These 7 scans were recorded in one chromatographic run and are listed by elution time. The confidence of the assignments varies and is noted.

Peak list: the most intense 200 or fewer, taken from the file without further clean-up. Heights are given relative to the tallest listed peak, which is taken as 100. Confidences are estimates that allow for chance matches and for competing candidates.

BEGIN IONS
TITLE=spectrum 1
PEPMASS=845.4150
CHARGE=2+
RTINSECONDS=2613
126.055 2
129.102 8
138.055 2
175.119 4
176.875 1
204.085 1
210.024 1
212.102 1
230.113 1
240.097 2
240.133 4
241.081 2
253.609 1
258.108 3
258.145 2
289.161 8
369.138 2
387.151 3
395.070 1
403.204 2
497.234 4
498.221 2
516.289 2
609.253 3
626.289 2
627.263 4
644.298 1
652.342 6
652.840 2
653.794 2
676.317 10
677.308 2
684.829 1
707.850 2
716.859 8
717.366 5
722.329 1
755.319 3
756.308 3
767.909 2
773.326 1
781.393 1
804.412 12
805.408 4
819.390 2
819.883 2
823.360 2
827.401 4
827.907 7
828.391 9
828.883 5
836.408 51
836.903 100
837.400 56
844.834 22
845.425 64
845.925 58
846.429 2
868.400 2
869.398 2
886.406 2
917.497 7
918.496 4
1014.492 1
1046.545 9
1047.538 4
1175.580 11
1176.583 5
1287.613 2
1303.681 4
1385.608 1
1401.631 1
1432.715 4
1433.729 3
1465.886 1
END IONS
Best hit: QEEKEQ(+0.98)IKC(+57.02)LNNR, 0.99
Elemental formula: C68H116N22O26S
Calculated monoisotopic mass: 1688.8152 Da
Measured neutral mass: 1688.815 Da
Residues whose order the peaks leave open: none
Assigned peaks: 175.12 y1, 230.11 a2, 240.10 b2-H2O, 240.13 internal-EK-H2O, 241.08 b2-NH3, 258.11 b2, 258.15 internal-EK, 289.16 y2, 369.14 b3-H2O, 387.15 b3, 403.20 y3, 497.23 b4-H2O, 498.22 b4-NH3, 516.29 y4, 627.26 b5-NH3, 652.34 y10^2, 652.84 y10^2 13C, 676.32 y5, 707.85 y11-H2O^2, 716.86 y11^2, 717.37 y11^2 13C, 755.32 b6-H2O, 756.31 b6-NH3, 773.33 b6, 781.39 y12^2, 804.41 y6, 836.41 prec-H2O^2, 836.90 prec-NH3^2, 837.40 prec-NH3^2 13C, 868.40 b7-H2O, 869.40 b7-NH3, 886.41 b7, 917.50 y7, 918.50 y7 13C, 1014.49 b8, 1046.55 y8, 1175.58 y9, 1176.58 y9 13C, 1287.61 b10, 1303.68 y10, 1432.72 y11, 1433.73 y11 13C

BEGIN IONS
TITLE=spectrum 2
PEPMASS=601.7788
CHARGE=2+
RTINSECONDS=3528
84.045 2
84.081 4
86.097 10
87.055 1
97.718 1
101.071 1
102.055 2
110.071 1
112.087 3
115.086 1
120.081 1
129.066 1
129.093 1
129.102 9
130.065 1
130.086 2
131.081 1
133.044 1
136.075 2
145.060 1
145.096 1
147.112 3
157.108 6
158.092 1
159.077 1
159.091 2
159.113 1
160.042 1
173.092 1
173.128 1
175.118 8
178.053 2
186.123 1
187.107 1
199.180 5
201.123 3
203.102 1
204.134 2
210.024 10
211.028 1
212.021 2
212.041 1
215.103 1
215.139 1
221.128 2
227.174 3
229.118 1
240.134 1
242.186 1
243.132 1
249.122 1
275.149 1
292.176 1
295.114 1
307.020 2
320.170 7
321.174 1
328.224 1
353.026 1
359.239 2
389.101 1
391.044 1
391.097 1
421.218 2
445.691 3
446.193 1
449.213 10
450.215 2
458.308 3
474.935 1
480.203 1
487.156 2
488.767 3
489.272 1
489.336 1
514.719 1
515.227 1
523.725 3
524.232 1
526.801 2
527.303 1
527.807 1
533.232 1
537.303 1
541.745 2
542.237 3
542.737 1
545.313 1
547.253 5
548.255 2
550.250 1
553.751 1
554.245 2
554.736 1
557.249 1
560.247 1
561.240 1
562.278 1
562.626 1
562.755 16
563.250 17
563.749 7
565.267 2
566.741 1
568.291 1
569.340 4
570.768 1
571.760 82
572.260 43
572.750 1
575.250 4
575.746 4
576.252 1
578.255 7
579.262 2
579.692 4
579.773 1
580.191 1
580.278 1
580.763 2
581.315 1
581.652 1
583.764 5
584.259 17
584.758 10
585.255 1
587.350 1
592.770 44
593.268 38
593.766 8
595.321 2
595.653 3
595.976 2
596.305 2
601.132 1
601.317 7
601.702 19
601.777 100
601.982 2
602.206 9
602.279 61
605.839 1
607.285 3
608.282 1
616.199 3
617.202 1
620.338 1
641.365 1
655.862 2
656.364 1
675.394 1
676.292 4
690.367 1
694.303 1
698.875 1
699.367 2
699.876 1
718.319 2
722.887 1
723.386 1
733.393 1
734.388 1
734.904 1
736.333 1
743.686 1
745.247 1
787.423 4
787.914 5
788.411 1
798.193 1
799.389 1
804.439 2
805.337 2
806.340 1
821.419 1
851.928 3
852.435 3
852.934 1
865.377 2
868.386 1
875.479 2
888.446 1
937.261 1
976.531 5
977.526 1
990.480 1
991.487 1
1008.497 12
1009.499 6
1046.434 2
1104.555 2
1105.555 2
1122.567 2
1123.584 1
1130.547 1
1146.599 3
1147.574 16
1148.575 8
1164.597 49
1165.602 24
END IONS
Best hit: RYEEEVALR with a calcium ion in place of two protons (+37.947 Da) (unlocalised), 0.70; or other, 0.30
Measured neutral mass: 1201.543 Da
Assigned peaks: 84.05 Imm-E-H2O, 86.10 Imm-L/I, 102.06 Imm-E, 112.09 Imm-R-NH3, 136.08 Imm-Y, 157.11 y1-H2O, 158.09 y1-NH3, 175.12 y1, 292.18 a2, 320.17 b2, 321.17 b2 13C, 359.24 y3, 421.22 a3, 449.21 b3, 450.22 b3 13C, 458.31 y4, 514.72 b8^2, 523.73 y8^2, 524.23 y8^2 13C, 569.34 y5-H2O, 587.35 y5, 592.77 prec-H2O^2, 593.27 prec-H2O^2 13C, 593.77 prec-H2O^2 13C2, 601.78 prec^2, 602.28 prec^2 13C, 616.20 b4, 617.20 b4 13C, 736.33 y6-H2O, 745.25 b5, 865.38 y7-H2O, 1046.43 y8

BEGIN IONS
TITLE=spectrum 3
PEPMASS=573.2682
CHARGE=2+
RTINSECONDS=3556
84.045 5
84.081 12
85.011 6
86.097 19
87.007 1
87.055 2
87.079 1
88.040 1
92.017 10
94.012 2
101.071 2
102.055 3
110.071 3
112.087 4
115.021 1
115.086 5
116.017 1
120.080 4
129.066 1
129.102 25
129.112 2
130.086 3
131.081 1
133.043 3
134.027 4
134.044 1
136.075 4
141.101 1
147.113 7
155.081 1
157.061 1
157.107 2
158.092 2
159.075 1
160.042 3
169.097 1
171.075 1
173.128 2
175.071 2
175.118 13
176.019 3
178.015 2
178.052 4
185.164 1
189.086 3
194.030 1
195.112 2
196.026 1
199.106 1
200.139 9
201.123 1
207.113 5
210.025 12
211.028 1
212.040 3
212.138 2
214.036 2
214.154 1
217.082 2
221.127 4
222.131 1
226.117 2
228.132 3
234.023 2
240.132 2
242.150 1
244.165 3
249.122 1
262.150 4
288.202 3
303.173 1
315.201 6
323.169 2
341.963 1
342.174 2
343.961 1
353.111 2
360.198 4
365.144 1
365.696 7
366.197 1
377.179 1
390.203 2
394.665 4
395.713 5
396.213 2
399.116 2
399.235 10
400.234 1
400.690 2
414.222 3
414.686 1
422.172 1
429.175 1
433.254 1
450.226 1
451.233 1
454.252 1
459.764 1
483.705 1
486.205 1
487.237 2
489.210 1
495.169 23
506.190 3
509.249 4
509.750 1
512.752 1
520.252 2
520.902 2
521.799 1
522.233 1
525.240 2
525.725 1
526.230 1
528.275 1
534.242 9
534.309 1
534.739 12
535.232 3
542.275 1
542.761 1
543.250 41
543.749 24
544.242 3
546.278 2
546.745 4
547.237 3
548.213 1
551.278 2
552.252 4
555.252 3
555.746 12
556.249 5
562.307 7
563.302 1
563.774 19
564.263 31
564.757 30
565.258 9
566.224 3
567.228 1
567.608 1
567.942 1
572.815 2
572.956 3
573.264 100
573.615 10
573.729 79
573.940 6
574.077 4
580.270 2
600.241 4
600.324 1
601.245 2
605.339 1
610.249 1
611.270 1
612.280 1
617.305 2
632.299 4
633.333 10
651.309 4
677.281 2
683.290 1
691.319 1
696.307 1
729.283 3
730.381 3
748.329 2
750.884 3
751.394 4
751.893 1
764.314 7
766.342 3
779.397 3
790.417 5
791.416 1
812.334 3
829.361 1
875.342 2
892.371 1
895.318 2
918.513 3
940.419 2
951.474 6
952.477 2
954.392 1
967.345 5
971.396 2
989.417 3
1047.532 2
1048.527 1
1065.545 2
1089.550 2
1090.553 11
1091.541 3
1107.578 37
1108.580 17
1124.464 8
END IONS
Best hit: RLYEEEIR with a calcium ion in place of two protons (+37.947 Da); the site is not settled, 0.70; or other, 0.30
Measured neutral mass: 1144.522 Da
Assigned peaks: 84.05 Imm-E-H2O, 86.10 Imm-L/I, 102.06 Imm-E, 112.09 Imm-R-NH3, 129.11 a1, 136.08 Imm-Y, 157.11 y1-H2O, 158.09 y1-NH3, 175.12 y1, 288.20 y2, 365.14 b5^2, 399.24 y3-H2O, 400.23 y3-H2O 13C, 433.25 b3, 486.21 b7^2, 528.28 y4-H2O, 564.26 prec-H2O^2, 564.76 prec-NH3^2, 565.26 prec-NH3^2 13C, 573.26 prec^2, 600.24 b4, 601.25 b4 13C, 729.28 b5, 954.39 b7-NH3, 989.42 y7

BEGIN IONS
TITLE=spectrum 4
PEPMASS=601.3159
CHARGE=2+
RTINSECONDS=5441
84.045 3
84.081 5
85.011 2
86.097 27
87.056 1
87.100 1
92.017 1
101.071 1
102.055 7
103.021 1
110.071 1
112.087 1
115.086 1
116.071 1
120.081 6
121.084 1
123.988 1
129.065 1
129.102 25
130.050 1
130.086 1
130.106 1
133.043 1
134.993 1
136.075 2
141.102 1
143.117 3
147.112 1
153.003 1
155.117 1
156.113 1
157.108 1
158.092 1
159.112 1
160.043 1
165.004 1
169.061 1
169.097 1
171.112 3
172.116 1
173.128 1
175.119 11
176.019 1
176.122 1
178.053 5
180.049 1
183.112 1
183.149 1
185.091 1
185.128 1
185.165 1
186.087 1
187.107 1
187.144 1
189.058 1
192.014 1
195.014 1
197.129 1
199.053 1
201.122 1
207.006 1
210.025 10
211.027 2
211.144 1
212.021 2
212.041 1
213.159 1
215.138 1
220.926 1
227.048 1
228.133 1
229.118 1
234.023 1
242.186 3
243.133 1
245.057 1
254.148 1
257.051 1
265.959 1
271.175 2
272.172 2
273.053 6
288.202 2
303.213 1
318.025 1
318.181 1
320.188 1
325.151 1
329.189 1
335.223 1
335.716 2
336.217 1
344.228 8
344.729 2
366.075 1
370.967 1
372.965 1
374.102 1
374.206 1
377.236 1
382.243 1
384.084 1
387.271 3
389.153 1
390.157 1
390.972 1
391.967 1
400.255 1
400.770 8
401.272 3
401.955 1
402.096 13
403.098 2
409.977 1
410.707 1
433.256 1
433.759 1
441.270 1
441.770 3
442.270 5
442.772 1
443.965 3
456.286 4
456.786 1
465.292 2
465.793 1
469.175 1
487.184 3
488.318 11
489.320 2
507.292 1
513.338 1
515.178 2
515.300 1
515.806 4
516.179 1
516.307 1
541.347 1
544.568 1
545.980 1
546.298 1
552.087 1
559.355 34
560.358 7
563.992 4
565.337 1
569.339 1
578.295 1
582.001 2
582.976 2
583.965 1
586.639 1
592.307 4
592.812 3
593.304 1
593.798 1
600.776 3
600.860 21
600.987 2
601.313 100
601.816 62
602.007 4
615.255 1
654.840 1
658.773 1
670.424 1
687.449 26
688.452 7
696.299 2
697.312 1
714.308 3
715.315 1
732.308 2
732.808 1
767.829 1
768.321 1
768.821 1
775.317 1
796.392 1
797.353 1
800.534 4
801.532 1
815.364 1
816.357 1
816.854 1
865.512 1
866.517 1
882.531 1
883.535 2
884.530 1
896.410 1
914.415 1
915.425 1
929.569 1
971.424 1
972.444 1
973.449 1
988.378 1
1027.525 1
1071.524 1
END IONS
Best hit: C(+39.99)EEIKATVIR, 0.75; or other, 0.25
Measured neutral mass: 1200.617 Da
Assigned peaks: 84.05 Imm-E-H2O, 84.08 Imm-K-NH3, 86.10 Imm-L/I, 87.10 Imm-L/I 13C, 102.06 Imm-E, 112.09 Imm-R-NH3, 157.11 y1-H2O, 158.09 y1-NH3, 173.13 internal-TV-CO, 175.12 y1, 176.12 y1 13C, 183.11 internal-TV-H2O, 185.17 internal-VI-CO, 201.12 internal-TV, 213.16 internal-VI, 215.14 internal-EI-CO, 242.19 internal-IK, 243.13 internal-EI, 245.06 a2, 271.18 y2-NH3, 273.05 b2, 288.20 y2, 335.22 y6-H2O^2, 335.72 y6-NH3^2, 336.22 y6-NH3^2 13C, 344.23 y6^2, 344.73 y6^2 13C, 374.10 a3, 384.08 b3-H2O, 387.27 y3, 400.26 internal-KATV, 400.77 y7^2, 401.27 y7^2 13C, 402.10 b3, 403.10 b3 13C, 456.29 y8-H2O^2, 456.79 y8-H2O^2 13C, 465.29 y8^2, 465.79 y8^2 13C, 487.18 a4, 488.32 y4, 489.32 y4 13C, 515.18 b4, 516.18 b4 13C, 541.35 y5-H2O, 559.36 y5, 560.36 y5 13C, 592.31 prec-H2O^2, 592.81 prec-H2O^2 13C, 601.31 prec^2, 601.82 prec^2 13C, 670.42 y6-NH3, 687.45 y6, 688.45 y6 13C, 696.30 b6-H2O, 714.31 b6, 715.32 b6 13C, 797.35 b7-H2O, 800.53 y7, 801.53 y7 13C, 815.36 b7, 896.41 b8-H2O, 929.57 y8

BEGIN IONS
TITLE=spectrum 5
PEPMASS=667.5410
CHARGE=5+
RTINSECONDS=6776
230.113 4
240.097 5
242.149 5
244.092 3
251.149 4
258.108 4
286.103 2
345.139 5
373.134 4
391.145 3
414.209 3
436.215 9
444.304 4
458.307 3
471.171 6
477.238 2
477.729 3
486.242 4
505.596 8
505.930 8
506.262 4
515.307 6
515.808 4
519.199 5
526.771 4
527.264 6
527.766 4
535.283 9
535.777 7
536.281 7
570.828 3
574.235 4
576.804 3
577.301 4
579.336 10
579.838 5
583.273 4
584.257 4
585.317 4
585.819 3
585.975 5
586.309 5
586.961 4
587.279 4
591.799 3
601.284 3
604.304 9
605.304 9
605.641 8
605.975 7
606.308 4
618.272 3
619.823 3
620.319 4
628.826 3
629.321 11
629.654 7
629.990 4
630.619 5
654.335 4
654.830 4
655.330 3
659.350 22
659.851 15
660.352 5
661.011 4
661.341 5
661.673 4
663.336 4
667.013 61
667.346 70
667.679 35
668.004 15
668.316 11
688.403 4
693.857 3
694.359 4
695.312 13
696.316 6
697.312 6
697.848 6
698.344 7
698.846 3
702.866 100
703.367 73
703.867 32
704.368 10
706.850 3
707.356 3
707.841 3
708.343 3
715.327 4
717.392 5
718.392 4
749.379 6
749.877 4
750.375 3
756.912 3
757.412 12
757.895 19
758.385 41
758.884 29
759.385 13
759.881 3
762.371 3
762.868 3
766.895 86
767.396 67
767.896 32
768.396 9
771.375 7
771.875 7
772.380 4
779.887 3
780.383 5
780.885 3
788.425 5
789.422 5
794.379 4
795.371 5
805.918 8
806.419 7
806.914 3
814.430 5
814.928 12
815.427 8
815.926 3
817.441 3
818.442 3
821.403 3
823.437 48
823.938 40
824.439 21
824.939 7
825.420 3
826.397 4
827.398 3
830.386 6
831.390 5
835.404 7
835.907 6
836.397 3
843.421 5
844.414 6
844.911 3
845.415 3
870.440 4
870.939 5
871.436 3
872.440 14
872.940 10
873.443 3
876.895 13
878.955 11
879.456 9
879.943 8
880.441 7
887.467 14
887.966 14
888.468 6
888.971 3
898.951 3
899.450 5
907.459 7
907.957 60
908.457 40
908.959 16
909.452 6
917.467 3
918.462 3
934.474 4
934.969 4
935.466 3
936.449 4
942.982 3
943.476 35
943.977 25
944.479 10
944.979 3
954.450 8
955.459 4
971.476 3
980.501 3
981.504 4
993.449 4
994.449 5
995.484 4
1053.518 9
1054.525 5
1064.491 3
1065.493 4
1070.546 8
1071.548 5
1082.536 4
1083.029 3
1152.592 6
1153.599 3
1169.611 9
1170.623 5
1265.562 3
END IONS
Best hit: QTEELNKQVVSSSEQLQSC(+57.02)QTEIIELRR with an M+1 precursor, 0.99
Elemental formula: C137H234N42O52S
Calculated monoisotopic mass: 3331.6678 Da
Measured neutral mass: 3332.669 Da (M+1 peak)
Residues whose order the peaks leave open: Q1-T2, E3-L5, S12-E14, T21-E25, L26-R27
Assigned peaks: 230.11 b2, 240.10 internal-EQ-H2O, 242.15 internal-QL, 258.11 internal-EQ, 345.14 internal-SEQ, 391.15 internal-SSSE, 444.30 y3, 471.17 b4-NH3, 477.24 b8-H2O^2, 477.73 b8-NH3^2, 486.24 b8^2, 515.31 y8^2, 515.81 y8^2 13C, 526.77 b9-H2O^2, 527.26 b9-NH3^2, 527.77 b9-NH3^2 13C, 535.78 b9^2, 536.28 b9^2 13C, 570.83 y9-NH3^2, 576.80 b10-NH3^2, 577.30 b10-NH3^2 13C, 579.34 y9^2, 579.84 y9^2 13C, 583.27 b5-H2O, 584.26 b5-NH3, 585.32 b10^2, 585.82 b10^2 13C, 601.28 b5, 619.82 b11-H2O^2, 620.32 b11-NH3^2, 628.83 b11^2, 659.35 y10^2, 659.85 y10^2 13C, 660.35 y10^2 13C2, 663.34 b12-H2O^2, 693.86 y11-H2O^2, 694.36 y11-NH3^2, 702.87 y11^2, 703.37 y11^2 13C, 703.87 y11^2 13C2, 704.37 y11^2 13C3, 706.85 b13-H2O^2, 707.36 b13-H2O^2 13C, 715.33 b6, 757.90 y12-H2O^2, 758.39 y12-NH3^2, 758.88 y12-NH3^2 13C, 759.39 y12-NH3^2 13C2, 759.88 y12-NH3^2 13C3, 766.90 y12^2, 767.40 y12^2 13C, 767.90 y12^2 13C2, 768.40 y12^2 13C3, 771.38 b14-H2O^2, 771.88 b14-H2O^2 13C, 772.38 b14-H2O^2 13C2, 780.38 b14^2, 780.89 b14^2 13C, 814.43 y13-H2O^2, 814.93 y13-NH3^2, 815.43 a7, 823.44 y13^2, 823.94 y13^2 13C, 824.44 y13^2 13C2, 824.94 y13^2 13C3, 825.42 b7-H2O, 826.40 b7-NH3, 827.40 b7-NH3 13C, 835.40 b15-H2O^2, 835.91 b15-H2O^2 13C, 843.42 b7, 844.41 b15^2, 844.91 b15^2 13C, 845.42 b15^2 13C2, 878.96 y14-NH3^2, 879.46 y14-NH3^2 13C, 887.47 y14^2, 887.97 y14^2 13C, 888.47 y14^2 13C2, 888.97 y14^2 13C3, 942.98 y15-H2O^2, 943.48 y15-NH3^2, 943.98 y15-NH3^2 13C, 944.48 y15-NH3^2 13C2, 944.98 y15-NH3^2 13C3, 954.45 b8-NH3, 955.46 b8-NH3 13C, 971.48 b8, 1053.52 b27^3, 1070.55 b9, 1071.55 b9 13C, 1082.54 y18^2, 1083.03 y18^2 13C, 1152.59 b10-NH3, 1153.60 b10-NH3 13C, 1169.61 b10, 1170.62 b10 13C

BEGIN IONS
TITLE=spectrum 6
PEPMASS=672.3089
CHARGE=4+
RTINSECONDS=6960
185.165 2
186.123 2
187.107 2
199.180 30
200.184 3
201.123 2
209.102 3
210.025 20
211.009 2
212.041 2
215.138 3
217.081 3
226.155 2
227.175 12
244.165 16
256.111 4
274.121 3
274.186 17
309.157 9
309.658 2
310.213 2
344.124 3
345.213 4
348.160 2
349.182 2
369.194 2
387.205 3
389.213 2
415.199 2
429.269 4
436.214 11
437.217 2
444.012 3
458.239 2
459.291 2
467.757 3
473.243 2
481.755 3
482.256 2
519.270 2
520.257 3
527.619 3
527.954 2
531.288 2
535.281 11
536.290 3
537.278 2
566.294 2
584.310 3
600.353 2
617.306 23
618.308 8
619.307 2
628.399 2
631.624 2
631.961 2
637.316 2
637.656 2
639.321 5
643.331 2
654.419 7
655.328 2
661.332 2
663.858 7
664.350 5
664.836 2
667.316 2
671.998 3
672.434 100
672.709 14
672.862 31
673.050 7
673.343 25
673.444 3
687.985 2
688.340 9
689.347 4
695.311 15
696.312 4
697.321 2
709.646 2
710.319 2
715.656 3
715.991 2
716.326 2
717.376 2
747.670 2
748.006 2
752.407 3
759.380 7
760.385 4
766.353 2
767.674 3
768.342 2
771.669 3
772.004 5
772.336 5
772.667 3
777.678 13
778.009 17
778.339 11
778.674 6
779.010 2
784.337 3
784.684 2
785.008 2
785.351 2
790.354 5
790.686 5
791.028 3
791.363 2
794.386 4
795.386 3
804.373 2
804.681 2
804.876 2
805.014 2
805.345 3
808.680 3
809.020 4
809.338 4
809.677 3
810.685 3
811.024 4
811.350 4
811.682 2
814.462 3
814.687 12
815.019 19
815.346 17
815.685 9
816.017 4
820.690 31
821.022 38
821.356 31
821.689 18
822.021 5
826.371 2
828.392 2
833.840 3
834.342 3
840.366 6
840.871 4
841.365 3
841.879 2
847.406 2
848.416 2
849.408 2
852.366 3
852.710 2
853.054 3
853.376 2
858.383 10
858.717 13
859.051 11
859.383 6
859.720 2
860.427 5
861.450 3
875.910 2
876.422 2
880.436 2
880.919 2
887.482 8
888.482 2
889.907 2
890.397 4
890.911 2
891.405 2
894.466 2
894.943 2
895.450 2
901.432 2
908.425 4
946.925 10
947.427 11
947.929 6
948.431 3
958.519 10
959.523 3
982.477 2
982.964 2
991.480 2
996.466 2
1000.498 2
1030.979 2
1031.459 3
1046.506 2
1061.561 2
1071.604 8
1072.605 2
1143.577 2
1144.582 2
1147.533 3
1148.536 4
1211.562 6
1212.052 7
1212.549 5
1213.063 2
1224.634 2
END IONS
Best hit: not identified
Measured neutral mass: 2685.206 Da

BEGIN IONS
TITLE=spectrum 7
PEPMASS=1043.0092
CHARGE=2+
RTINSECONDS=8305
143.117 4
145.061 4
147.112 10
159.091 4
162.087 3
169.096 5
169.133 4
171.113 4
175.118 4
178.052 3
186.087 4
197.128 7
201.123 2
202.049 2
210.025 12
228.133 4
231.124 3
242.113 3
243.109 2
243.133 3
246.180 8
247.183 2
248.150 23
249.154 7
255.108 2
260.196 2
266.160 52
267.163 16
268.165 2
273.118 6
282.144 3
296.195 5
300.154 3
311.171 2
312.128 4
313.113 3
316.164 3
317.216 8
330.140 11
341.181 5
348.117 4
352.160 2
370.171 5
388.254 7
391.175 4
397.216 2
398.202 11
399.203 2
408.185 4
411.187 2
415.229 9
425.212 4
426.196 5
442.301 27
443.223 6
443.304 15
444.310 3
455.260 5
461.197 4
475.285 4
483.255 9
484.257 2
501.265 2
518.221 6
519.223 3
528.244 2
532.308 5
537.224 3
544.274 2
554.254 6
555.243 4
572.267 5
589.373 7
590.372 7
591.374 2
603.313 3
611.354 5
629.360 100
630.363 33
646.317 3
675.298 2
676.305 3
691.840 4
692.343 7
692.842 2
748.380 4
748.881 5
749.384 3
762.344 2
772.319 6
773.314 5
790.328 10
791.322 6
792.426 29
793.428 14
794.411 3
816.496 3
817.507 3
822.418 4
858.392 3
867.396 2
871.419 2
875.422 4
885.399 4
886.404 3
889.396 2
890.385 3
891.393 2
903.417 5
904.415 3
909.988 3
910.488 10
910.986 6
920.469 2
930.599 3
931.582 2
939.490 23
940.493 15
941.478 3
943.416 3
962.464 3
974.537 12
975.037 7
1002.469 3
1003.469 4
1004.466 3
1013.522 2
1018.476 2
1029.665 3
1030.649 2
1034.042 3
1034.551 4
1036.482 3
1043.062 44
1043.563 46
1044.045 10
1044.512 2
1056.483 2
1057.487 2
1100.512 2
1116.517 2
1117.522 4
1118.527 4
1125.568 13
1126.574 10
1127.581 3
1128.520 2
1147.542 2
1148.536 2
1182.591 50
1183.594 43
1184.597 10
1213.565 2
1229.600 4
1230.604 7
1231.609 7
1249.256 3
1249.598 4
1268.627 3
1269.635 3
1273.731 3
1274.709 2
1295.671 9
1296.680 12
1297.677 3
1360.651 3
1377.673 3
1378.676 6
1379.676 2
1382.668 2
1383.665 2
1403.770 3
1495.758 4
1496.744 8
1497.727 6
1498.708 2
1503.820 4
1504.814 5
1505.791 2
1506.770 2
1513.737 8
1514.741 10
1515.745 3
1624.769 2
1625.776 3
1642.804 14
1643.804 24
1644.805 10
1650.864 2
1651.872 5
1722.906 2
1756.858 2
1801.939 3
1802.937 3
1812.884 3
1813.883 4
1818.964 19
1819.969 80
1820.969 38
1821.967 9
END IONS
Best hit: SGQGLEWIGWFYP(+15.99)GSGSIK, 0.25; or SGQGLEWIGW(+15.99)FYPGSGSIK, 0.05; or SGQGLEW(+15.99)IGWFYPGSGSIK, 0.05; or other, 0.65
Too few site-determining ions to place the modification firmly.
Measured neutral mass: 2084.004 Da
Assigned peaks for the leading candidate: 145.06 b2, 147.11 y1, 159.09 Imm-W, 255.11 b3-H2O, 260.20 y2, 273.12 b3, 312.13 b4-H2O, 313.11 b4-NH3, 330.14 b4, 415.23 a5, 425.21 b5-H2O, 426.20 b5-NH3, 443.22 b5, 544.27 a6, 554.25 b6-H2O, 555.24 b6-NH3, 572.27 b6, 962.46 y17-NH3^2, 1513.74 y13, 1514.74 y13 13C, 1515.75 y13 13C2, 1624.77 y14-H2O, 1625.78 y14-H2O 13C, 1812.88 y16, 1813.88 y16 13C

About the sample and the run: Organisms in this study: Homo sapiens and Mus musculus. The protein sample was treated with trypsin for digestion. Measured on Q Exactive.